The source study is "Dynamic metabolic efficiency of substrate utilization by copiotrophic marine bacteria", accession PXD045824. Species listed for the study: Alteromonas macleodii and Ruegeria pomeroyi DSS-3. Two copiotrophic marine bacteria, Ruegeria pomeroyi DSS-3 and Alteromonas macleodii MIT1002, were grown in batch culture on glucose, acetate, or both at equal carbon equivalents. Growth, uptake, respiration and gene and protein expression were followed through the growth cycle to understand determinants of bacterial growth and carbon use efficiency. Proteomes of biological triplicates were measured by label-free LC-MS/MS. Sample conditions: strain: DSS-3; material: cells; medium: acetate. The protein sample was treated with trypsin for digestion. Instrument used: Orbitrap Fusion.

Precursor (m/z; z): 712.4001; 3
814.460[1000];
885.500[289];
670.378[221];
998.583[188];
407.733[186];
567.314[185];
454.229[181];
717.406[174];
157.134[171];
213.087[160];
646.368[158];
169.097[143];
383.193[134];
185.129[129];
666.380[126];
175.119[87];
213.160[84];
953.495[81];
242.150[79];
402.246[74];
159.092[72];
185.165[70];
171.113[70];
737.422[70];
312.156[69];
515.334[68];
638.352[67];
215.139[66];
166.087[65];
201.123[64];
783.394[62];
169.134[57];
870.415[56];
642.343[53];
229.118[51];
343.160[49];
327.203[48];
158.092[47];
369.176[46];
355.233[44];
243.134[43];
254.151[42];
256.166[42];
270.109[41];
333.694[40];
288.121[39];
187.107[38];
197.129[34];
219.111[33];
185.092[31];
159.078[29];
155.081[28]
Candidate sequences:
#1 LAPDVAAIVATDIAPAMLAVGR	secure, 98%
Mass error: -1.7 ppm; Bond coverage: 11 of 21; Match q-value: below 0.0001; Species: Ruegeria pomeroyi; Neutral mass: 2134.178 Da
What each peak is:
mz,ion
814.46,y8
885.50,y9
998.58,y10
407.73,y8++
567.31,b6
454.23,int PDVAA
717.41,y7
157.13,a2
213.09,int PD
646.37,y6
169.10,int AP
383.19,int APDV
185.13,b2
175.12,y1
213.16,int IV
242.15,int VAA
402.25,y4
185.17,int IV-CO
171.11,int VA
312.16,int PDV
515.33,y5
638.35,b7
201.12,int DI-CO
229.12,int DI
158.09,y1-NH3
355.23,int VAAI
256.17,int AAI
270.11,int ATD-H2O
288.12,int ATD
185.09,int PD-CO